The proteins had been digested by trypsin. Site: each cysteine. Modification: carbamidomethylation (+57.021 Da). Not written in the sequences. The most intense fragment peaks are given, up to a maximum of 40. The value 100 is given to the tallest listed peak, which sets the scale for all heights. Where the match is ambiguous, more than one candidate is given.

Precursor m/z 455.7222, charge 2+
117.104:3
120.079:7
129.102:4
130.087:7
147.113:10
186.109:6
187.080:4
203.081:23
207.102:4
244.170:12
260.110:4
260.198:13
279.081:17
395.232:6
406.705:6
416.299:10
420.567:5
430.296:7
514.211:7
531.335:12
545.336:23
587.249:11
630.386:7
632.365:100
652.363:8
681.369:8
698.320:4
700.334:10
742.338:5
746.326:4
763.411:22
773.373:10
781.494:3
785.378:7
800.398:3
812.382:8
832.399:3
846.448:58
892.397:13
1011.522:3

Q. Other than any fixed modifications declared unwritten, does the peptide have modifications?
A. Yes. To be listed: oxidation on M1.

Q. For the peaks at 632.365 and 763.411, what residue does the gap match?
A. gap=131.046; residue=methionine (M); residue mass=131.040

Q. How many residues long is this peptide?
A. It contains 8 residues.

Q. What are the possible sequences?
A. M(+15.99)MSLTPSK, probable, 85%; alternatively MM(+15.99)SLTPSK, outside chance, 5%

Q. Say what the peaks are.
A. 129.10 y_1-H2O | 130.09 y_1-NH3 | 147.11 y_1 | 279.08 b_2 | 545.34 y_5 | 632.37 y_6 | 700.33 b_7-CH4SO | 746.33 b_7-H2O | 763.41 y_7